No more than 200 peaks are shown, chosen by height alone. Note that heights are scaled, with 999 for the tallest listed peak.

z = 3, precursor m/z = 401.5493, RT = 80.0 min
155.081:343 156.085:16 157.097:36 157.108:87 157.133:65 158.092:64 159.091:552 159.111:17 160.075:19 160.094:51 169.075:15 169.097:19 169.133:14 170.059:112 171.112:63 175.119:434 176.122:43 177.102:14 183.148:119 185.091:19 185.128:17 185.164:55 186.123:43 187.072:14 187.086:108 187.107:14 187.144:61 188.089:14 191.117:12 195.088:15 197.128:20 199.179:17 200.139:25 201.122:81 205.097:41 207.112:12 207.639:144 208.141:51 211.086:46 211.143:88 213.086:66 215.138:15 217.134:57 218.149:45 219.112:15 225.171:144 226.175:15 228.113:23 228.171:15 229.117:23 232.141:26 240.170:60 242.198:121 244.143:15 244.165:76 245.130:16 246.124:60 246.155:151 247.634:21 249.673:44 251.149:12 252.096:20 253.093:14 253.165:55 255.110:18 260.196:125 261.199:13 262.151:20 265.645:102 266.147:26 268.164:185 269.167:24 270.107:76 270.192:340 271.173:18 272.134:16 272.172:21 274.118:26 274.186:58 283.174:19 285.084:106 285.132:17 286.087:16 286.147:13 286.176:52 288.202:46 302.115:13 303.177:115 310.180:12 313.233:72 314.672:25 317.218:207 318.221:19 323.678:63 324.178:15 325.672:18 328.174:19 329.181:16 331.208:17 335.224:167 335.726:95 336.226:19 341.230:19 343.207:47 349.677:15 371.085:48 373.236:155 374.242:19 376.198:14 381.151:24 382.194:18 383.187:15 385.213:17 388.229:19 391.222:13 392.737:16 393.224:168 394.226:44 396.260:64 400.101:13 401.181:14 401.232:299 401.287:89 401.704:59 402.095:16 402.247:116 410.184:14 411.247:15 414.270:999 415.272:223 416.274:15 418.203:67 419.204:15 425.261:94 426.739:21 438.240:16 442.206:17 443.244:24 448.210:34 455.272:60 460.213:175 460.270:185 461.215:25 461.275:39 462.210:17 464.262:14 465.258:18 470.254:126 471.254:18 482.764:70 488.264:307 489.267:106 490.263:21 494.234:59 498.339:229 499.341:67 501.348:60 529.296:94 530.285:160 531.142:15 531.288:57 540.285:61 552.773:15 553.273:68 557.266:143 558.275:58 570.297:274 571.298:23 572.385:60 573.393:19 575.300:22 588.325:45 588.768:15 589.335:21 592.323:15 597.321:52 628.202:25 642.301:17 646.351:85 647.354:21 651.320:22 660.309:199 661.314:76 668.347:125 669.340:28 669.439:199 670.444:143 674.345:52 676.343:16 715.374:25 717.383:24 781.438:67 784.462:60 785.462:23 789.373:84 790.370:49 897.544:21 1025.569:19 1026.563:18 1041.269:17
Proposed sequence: RLMSWDPGLK
Certainty: 95%
PTMs: none | Precursor error: -1.4 ppm | Intensity explained: 35% | Cleavages seen: 7 of 9 | Protein match: Guanylate kinase (gmk, Q5LS25) | Residues: 25-34 | Taxon: Ruegeria pomeroyi | Observed mass: 1201.626 Da | Order taken from the database: R1-L2, L9-K10
Peaks accounted for: 414.270 y_4, 159.091 imm. W, 270.192 b_2, 488.264 b_4, 415.272 y_4 M+1, 317.218 y_3, 268.164 int. PGL, 460.270 a_4, 373.236 a_3, 207.639 y_4(2+), 470.254 b_4-18, 260.196 y_2, 242.198 a_2, 489.267 b_4 M+1, 529.296 y_5, 646.351 a_5, 789.373 b_6, 201.122 b_3(2+), 270.107 int. DPG, 396.260 y_4-18, 253.165 b_2-17, 674.345 b_5, 160.094 imm. W M+1, 208.141 y_4(2+) M+1, 790.370 b_6 M+1, 461.275 a_4 M+1, 715.374 y_6, 269.167 int. PGL M+1, 647.354 a_5 M+1, 318.221 y_3 M+1, 374.242 a_3 M+1, 471.254 b_4-18 M+1, 159.111 y_3(2+), 416.274 y_4 M+2, 349.677 y_6-17(2+), 261.199 y_2 M+1
Probable second peptide in the scan: FGVIDPAKVVR, 3+, precursor 400.91. Ions: 175.119 y_1, 205.097 b_2, 274.186 y_2, 501.348 y_4, 572.385 y_5, 669.439 y_6, 784.462 y_7

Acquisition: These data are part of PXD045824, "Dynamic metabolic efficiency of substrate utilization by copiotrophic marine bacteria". Species in the dataset: Alteromonas macleodii and Ruegeria pomeroyi DSS-3. Sample conditions: strain: DSS-3; material: cells; medium: acetate. enzyme=trypsin. Instrument of acquisition: Orbitrap Fusion.